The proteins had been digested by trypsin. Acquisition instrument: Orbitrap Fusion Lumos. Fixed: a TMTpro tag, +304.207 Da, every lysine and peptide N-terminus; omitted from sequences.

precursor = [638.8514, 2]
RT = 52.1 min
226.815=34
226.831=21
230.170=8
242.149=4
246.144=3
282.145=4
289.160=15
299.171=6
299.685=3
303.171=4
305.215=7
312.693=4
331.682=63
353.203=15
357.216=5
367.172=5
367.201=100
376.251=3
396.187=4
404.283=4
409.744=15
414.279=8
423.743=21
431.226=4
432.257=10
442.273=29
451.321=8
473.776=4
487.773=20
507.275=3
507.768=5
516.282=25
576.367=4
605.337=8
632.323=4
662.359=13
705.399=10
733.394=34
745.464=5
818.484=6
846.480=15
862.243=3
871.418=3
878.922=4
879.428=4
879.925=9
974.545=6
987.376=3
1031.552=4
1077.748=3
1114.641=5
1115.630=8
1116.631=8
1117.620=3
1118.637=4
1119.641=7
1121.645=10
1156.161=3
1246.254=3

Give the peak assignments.
y2 +LN at 246.144, y4 +QG at 431.226, b1 +H at 442.273, b2 +Y at 605.337, b3 +G at 662.359, b4 +A at 733.394, b4^2 at 367.201, b5 +L at 846.480, b5^2 at 423.743, b6 +Q at 974.545, b6^2 at 487.773, b7 +G at 1031.552, b7^2 at 516.282, b7-18^2 at 507.275, b7-17^2 at 507.768, a1 at 414.279, a4 at 705.399, a5 at 818.484, int. LQ at 242.149, int. LQG at 299.171, cleaved tag at 305.215

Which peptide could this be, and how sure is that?
HYGALQGLN (near certain)